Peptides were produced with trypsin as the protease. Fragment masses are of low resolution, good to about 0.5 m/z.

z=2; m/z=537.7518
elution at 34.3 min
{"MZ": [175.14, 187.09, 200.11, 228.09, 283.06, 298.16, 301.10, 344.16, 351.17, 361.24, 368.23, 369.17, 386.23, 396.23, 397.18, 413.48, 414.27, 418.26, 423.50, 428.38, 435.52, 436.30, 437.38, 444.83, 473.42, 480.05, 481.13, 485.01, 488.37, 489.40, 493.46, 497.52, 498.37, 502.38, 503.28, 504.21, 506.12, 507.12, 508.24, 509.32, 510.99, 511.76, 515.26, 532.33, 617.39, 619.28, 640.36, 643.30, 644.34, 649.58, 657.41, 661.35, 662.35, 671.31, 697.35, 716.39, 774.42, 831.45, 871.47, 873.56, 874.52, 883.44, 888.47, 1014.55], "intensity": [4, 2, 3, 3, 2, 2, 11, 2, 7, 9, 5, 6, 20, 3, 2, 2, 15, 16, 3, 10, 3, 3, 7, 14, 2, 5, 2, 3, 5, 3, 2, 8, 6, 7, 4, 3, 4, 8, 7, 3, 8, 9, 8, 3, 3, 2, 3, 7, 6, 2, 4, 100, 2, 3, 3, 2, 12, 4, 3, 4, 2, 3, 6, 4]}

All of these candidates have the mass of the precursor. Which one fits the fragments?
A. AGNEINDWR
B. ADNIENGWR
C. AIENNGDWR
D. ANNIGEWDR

B.

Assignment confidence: 99%
What each peak is: {"175.14": "y1", "187.09": "b2", "283.06": "b3-H2O", "301.10": "b3", "344.16": "y2-NH3", "361.24": "y2", "386.23": "a4", "396.23": "b4-H2O", "414.27": "b4", "418.26": "y3", "444.83": "y7++", "532.33": "y4", "640.36": "b6-NH3", "643.30": "y5-H2O", "657.41": "b6", "661.35": "y5", "662.35": "y5 isotope", "697.35": "b7-NH3", "774.42": "y6", "871.47": "y7-NH3", "883.44": "b8-NH3", "888.47": "y7"}